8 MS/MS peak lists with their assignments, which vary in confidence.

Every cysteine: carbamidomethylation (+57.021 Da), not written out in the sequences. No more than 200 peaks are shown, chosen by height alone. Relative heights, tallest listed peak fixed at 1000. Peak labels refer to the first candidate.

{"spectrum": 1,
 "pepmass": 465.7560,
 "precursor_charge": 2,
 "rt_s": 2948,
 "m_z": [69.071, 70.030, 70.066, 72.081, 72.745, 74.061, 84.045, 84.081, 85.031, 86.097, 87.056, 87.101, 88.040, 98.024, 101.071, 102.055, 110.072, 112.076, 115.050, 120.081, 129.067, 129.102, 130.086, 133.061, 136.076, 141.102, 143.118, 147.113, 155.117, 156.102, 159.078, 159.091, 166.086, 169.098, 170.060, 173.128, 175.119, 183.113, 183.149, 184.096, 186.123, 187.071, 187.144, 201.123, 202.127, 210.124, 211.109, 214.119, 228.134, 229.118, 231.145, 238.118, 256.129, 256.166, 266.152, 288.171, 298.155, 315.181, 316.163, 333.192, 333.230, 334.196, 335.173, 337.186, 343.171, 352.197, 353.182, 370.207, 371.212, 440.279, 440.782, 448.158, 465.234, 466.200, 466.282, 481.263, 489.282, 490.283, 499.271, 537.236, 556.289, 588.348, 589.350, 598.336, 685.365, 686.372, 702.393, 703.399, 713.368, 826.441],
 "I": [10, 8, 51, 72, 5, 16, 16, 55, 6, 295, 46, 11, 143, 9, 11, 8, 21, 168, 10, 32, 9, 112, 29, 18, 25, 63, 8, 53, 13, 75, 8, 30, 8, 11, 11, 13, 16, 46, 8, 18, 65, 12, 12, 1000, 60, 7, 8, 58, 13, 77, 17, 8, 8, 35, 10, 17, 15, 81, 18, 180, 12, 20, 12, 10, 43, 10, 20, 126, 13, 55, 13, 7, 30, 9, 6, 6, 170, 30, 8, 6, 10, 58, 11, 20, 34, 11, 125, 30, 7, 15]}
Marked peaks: none
Peptide: no reliable match

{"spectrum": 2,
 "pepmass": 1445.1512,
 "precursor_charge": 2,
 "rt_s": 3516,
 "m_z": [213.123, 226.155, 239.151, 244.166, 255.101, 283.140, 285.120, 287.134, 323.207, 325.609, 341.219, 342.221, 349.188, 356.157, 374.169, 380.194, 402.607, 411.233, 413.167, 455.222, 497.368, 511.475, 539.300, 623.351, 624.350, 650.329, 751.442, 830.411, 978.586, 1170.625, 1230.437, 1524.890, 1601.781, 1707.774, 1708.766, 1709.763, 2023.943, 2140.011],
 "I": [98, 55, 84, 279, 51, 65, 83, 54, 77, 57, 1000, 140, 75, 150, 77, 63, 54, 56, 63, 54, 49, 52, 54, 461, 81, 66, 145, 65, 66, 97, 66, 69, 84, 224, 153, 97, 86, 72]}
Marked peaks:
m/z 244.17: y2 +PK
m/z 341.22: y3 +P
m/z 623.35: y6 +PGQ
m/z 751.44: y7 +K
m/z 1170.63: y10 +YQQ
m/z 1601.78: y13 +MNW
m/z 2023.94: y17
m/z 287.13: b3 +ASQ
m/z 374.17: b4 +S
m/z 226.16: y2-H2O
m/z 323.21: y3-H2O
m/z 356.16: b4-H2O
m/z 455.22: b5-H2O
m/z 283.14: internal PGQ
m/z 380.19: internal PGQP
m/z 411.23: internal QKPG
m/z 342.22: y3 13C
m/z 624.35: y6 13C
Peptide: ASQSVDYDGDSYMNWYQQKPGQPPK [0.90]
Stretches of unproven order: A1-Q3, V5-D8, G9-Y12, M13-W15, Y16-Q18, P20-Q22, P24-K25

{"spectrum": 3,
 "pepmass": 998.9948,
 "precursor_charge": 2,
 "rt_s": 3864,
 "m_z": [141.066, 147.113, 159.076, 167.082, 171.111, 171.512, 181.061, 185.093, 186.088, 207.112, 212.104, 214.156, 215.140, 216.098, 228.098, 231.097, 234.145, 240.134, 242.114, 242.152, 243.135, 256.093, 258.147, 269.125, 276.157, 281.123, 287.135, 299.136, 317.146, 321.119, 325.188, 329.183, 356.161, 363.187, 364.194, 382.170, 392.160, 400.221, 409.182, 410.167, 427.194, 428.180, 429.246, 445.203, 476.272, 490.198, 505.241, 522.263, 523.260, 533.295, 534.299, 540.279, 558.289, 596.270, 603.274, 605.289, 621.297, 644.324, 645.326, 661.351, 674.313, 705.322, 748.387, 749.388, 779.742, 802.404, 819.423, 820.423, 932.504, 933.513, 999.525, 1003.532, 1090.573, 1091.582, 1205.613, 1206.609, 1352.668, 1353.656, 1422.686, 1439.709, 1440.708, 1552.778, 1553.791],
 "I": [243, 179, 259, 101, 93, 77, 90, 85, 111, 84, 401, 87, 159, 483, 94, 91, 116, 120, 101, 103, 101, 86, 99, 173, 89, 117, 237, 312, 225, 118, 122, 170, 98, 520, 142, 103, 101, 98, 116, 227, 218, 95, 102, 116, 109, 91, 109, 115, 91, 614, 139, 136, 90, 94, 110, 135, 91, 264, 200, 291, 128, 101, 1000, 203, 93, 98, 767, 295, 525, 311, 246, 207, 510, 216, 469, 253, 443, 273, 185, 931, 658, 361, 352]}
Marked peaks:
m/z 147.11: y1 +K
m/z 276.16: y2 +E
m/z 363.19: y3 +S
m/z 476.27: y4 +L
m/z 533.30: y5 +G
m/z 661.35: y6 +Q
m/z 748.39: y7 +S
m/z 819.42: y8 +A
m/z 932.50: y9 +L
m/z 1003.53: y10 +A
m/z 1090.57: y11 +S
m/z 1205.61: y12 +D
m/z 1352.67: y13 +F
m/z 1439.71: y14 +S
m/z 1552.78: y15 +L
m/z 159.08: b2 +GT
m/z 317.15: b4 +AS
m/z 445.20: b5 +Q
m/z 558.29: b6 +L
m/z 258.15: y2-H2O
m/z 644.32: y6-NH3
m/z 802.40: y8-NH3
m/z 1422.69: y14-NH3
m/z 141.07: b2-H2O
m/z 212.10: b3-H2O
m/z 299.14: b4-H2O
m/z 427.19: b5-H2O
m/z 428.18: b5-NH3
m/z 540.28: b6-H2O
m/z 171.11: internal GL
m/z 186.09: internal QG
m/z 214.16: internal QL-CO
m/z 216.10: internal SQ
m/z 242.15: internal QL
m/z 269.13: internal ASQ-H2O
m/z 287.14: internal ASQ
m/z 329.18: internal SQL
m/z 400.22: internal ASQL
m/z 364.19: y3 13C
m/z 534.30: y5 13C
m/z 645.33: y6-NH3 13C
m/z 749.39: y7 13C
m/z 820.42: y8 13C
m/z 933.51: y9 13C
m/z 1091.58: y11 13C
m/z 1206.61: y12 13C
m/z 1440.71: y14 13C
m/z 1553.79: y15 13C
Peptide: GTASQLSFDSALASQGLSEK [0.99]
Stretches of unproven order: G1-T2, A3-S4

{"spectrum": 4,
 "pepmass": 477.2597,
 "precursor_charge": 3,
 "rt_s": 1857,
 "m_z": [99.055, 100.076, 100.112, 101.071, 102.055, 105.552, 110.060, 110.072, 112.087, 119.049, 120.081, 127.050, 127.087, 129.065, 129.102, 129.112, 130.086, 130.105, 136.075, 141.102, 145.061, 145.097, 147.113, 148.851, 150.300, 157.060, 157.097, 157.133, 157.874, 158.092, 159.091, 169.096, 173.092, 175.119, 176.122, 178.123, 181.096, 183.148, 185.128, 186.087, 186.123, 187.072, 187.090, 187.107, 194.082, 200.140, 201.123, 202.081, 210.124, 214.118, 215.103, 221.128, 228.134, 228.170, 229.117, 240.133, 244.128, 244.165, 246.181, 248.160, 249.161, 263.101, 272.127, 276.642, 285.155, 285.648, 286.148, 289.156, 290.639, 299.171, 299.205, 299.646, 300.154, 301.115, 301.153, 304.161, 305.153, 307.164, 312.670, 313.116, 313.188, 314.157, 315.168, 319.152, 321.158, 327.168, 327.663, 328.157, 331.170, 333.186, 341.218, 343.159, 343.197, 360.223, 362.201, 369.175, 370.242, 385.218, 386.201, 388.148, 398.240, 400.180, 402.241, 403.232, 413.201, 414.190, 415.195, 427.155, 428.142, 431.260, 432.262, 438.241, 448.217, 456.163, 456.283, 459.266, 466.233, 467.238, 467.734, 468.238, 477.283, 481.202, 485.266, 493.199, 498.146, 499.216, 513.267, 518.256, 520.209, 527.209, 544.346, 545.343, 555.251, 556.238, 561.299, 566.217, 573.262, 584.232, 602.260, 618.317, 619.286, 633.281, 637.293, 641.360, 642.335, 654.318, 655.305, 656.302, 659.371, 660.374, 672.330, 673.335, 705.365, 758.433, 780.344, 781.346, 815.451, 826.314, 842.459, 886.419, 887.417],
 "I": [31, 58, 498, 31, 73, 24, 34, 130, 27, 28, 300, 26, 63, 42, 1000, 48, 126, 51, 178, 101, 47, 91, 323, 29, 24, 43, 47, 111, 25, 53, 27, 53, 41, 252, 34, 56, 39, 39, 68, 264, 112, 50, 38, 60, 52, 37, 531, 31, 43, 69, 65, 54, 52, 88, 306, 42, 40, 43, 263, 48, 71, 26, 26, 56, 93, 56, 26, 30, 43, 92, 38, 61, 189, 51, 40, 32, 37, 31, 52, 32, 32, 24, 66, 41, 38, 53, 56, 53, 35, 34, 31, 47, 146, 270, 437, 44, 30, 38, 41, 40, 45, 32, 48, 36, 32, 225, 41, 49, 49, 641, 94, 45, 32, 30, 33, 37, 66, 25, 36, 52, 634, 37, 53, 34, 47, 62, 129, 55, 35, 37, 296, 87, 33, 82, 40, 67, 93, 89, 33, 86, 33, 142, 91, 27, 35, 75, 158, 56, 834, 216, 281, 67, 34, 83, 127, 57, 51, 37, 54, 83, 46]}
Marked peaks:
m/z 147.11: y1 +K
m/z 246.18: y2 +V
m/z 360.22: y3 +N
m/z 431.26: y4 +A
m/z 544.35: y5 +L
m/z 659.37: y6 +D
m/z 758.43: y7 +V
m/z 228.17: b2 +VK
m/z 299.21: b3 +A
m/z 672.33: b7
m/z 386.20: b8++ +V
m/z 886.42: b9 +D
m/z 642.34: b13++
m/z 129.10: y1-H2O
m/z 130.09: y1-NH3
m/z 343.20: y3-NH3
m/z 641.36: y6-H2O
m/z 141.10: b3-H2O++
m/z 299.65: b6-NH3++
m/z 654.32: b7-H2O
m/z 655.31: b7-NH3
m/z 327.66: b7-H2O++
m/z 328.16: b7-NH3++
m/z 244.13: internal SGV
m/z 285.16: internal ANV
m/z 299.17: internal LAN
m/z 300.15: internal DLA
m/z 301.12: internal ADN
m/z 315.17: internal KAD
m/z 388.15: internal ADNS
m/z 398.24: internal LANV
m/z 130.11: y1-H2O 13C
m/z 432.26: y4 13C
m/z 656.30: b7-NH3 13C
m/z 660.37: y6 13C
m/z 673.34: b7 13C
m/z 887.42: b9 13C
Peptide: VKADNSGVDLANVK [0.99]
Stretches of unproven order: V1-K2, D4-G7

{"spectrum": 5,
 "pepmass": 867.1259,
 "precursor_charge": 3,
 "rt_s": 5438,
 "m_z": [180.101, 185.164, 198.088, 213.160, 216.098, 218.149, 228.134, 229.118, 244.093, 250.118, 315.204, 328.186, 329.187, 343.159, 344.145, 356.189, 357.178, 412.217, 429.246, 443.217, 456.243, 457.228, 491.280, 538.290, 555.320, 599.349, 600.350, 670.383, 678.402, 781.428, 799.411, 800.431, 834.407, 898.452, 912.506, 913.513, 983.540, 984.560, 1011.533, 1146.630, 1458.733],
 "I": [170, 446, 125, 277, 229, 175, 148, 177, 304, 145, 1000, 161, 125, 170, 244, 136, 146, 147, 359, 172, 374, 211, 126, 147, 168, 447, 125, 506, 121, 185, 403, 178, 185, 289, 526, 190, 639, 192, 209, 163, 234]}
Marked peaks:
m/z 218.15: y2 +AK
m/z 315.20: y3 +P
m/z 429.25: y4 +N
m/z 599.35: y6 +GL
m/z 670.38: y7 +A
m/z 912.51: y9 +LE
m/z 983.54: y10 +A
m/z 1146.63: y11 +Y
m/z 213.16: b2 +VL
m/z 328.19: b3 +D
m/z 456.24: b4 +Q
m/z 555.32: b5 +V
m/z 898.45: b8 +DLD
m/z 1011.53: b9 +L
m/z 412.22: y4-NH3
m/z 781.43: y8-H2O
m/z 1458.73: y14-NH3
m/z 538.29: b5-NH3
m/z 185.16: a2
m/z 198.09: internal NT-H2O
m/z 216.10: internal NT
m/z 228.13: internal QV
m/z 229.12: internal LD
m/z 244.09: internal DQ
m/z 343.16: internal DQV
m/z 344.15: internal DLD
m/z 356.19: internal AGLN
m/z 357.18: internal LDQ
m/z 457.23: internal DLDL
m/z 600.35: y6 13C
m/z 913.51: y9 13C
Peptide: VLDQVDLDLINTNYALEAGLNPAK [0.99]
Stretches of unproven order: V1-L2, D6-D8, I10-N13, L16-E17, G19-L20, A23-K24

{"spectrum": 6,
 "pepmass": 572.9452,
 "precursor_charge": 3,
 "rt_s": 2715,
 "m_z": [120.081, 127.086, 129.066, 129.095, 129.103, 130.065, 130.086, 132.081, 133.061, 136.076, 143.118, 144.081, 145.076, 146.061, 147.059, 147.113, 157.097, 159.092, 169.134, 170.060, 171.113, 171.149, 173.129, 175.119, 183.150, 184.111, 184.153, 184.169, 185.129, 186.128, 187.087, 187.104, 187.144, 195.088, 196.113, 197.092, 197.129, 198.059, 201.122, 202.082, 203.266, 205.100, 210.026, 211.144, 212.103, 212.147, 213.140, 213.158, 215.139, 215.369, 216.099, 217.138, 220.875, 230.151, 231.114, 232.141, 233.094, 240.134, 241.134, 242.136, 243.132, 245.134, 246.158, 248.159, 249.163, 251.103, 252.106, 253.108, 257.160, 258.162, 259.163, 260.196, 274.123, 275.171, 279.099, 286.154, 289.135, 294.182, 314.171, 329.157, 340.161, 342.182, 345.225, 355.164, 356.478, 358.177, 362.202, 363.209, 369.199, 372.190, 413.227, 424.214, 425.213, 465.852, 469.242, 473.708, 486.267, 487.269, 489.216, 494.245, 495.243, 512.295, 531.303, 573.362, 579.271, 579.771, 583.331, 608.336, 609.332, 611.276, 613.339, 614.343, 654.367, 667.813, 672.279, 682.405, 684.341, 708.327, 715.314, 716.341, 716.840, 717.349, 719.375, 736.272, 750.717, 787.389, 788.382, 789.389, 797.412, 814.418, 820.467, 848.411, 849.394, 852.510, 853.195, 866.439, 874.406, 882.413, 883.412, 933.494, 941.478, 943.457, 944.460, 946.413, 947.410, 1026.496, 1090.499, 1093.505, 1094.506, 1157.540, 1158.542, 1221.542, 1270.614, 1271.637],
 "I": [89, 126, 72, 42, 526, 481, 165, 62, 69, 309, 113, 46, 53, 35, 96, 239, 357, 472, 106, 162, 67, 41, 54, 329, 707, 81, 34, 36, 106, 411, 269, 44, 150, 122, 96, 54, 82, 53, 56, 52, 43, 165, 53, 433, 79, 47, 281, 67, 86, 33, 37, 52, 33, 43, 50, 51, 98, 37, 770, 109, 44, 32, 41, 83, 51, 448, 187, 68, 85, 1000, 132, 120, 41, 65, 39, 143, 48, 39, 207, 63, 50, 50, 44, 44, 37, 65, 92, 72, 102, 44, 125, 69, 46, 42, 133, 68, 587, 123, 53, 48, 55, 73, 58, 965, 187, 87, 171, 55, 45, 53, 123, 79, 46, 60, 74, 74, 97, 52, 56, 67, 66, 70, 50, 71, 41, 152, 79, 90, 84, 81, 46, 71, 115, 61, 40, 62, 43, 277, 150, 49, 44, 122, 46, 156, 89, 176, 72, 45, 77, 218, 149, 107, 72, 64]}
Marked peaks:
m/z 147.11: y1 +K
m/z 275.17: y2 +Q
m/z 486.27: y4 +PN
m/z 814.42: y7 +GRD
m/z 943.46: y8 +E
m/z 1090.50: y9 +M(ox)
m/z 1221.54: y10 +M
m/z 611.28: y10++
m/z 667.81: y11++ +L
m/z 716.34: y12++ +P
m/z 286.15: b2 +WV
m/z 129.10: y1-H2O
m/z 130.09: y1-NH3
m/z 257.16: y2-H2O
m/z 372.19: y3-NH3
m/z 469.24: y4-NH3
m/z 1026.50: y9-CH4SO
m/z 1157.54: y10-CH4SO
m/z 579.27: y10-CH4SO++
m/z 684.34: y12-CH4SO++
m/z 609.33: b5-H2O
m/z 258.16: a2
m/z 329.16: internal GRD
m/z 340.16: internal PNQ
m/z 342.18: internal PLM
m/z 159.09: immonium W
m/z 259.16: a2 13C
m/z 487.27: y4 13C
m/z 579.77: y10-CH4SO++ 13C
m/z 716.84: y12++ 13C
m/z 944.46: y8 13C
m/z 1158.54: y10-CH4SO 13C
Peptide: WVPLMM(ox)EGRDPNQK [0.95]
Stretches of unproven order: W1-V2, G8-D10, P11-N12

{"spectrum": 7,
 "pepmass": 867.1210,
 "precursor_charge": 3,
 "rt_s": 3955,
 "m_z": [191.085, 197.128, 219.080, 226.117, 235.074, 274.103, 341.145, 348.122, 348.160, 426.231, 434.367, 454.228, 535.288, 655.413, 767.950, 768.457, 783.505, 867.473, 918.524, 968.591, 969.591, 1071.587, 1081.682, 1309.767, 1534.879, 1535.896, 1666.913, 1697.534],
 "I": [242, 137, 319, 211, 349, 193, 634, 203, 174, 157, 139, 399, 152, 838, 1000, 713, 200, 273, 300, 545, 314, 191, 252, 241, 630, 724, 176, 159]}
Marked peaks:
m/z 655.41: y7
m/z 783.51: y8 +K
m/z 968.59: y10 +NA
m/z 1081.68: y11 +I
m/z 1309.77: y13 +DL
m/z 1534.88: y15 +PQ
m/z 767.95: y15++
m/z 918.52: y18++ +GLM
m/z 348.16: b3 +LSM(ox)
m/z 191.09: internal M(ox)A-CO
m/z 197.13: internal PV
m/z 219.08: internal M(ox)A
m/z 226.12: internal PQ
m/z 235.07: internal SM(ox)
m/z 274.10: internal SEG
m/z 341.15: internal PQD
m/z 348.12: internal M(ox)AE
m/z 454.23: internal PQDL
m/z 768.46: y15++ 13C
m/z 969.59: y10 13C
Peptide: LSM(ox)AESEGLMPQDLINAKPVAAAVK [0.90]
Stretches of unproven order: L1-M3, A4-E7, G8-M10, P11-Q12, D13-L14, N16-A17, P19-K25

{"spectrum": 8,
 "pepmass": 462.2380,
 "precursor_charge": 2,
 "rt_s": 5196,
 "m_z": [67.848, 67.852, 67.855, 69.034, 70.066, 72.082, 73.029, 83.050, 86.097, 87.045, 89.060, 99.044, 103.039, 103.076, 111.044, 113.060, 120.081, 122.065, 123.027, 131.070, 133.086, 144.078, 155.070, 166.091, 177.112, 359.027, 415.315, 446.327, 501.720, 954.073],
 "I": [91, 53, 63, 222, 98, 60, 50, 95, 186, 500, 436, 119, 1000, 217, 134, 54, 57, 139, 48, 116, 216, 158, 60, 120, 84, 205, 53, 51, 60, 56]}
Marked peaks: none
Peptide: unidentified

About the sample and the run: The digestion used trypsin. Mass spectrometer Q Exactive, fragmentation HCD.